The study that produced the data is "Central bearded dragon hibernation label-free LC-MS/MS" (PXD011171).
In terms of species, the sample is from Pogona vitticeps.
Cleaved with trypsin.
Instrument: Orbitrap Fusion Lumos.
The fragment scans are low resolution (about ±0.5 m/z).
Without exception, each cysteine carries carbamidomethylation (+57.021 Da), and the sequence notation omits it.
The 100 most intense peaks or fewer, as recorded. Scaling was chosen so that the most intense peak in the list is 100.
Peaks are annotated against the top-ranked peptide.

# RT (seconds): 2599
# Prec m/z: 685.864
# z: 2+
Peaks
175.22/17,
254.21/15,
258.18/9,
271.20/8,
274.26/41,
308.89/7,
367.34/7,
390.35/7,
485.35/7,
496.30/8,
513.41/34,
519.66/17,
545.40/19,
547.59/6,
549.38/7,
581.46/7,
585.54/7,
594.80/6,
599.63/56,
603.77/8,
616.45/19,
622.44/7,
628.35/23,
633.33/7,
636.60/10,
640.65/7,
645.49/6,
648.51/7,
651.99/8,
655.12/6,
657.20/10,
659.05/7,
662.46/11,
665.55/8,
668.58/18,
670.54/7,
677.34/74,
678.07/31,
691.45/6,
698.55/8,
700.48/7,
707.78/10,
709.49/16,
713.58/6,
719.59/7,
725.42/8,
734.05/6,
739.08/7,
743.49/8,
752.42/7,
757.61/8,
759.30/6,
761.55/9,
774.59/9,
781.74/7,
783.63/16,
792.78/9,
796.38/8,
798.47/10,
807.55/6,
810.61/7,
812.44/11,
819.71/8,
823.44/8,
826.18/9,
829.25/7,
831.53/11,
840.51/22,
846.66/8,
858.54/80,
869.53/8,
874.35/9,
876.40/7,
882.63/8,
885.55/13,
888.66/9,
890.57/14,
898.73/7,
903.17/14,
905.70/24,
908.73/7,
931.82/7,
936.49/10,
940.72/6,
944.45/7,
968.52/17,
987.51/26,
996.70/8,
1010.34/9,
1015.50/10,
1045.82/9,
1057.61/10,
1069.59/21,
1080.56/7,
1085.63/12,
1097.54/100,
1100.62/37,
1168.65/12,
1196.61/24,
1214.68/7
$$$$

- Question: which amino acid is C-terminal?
  R = arginine.

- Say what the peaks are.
  b(9) = 1097.54 | y(7) = 858.54 | precursor-H2O^2+ = 677.34 | y(2) = 274.26 | y(9) = 1100.62 | b(4) = 513.41 | y(8) = 987.51 | b(10) = 1196.61 | b(7) = 840.51 | a(9) = 1069.59 | b(8) = 968.52 | y(1) = 175.22 | b(6) = 709.49 | b(2)-NH3 = 254.21 | a(10) = 1168.65 | y(5) = 662.46 | y(6) = 761.55 | y(6)-H2O = 743.49 | b(4)-NH3 = 496.30 | b(2) = 271.20 | b(7)-NH3 = 823.44 | b(3)-NH3 = 367.34 | b(9)-NH3 = 1080.56 | b(6)-H2O = 691.45

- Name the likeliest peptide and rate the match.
  NRLEPVMQEVR
Posterior probability: 0.99
Lower-ranked matches: none found

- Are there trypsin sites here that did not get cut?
  The sequence shows 1: after R2.

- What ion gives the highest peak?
  The annotation at m/z 1097.54 is b(9), which stands for the first 9 residues (NRLEPVMQE), charge 1+.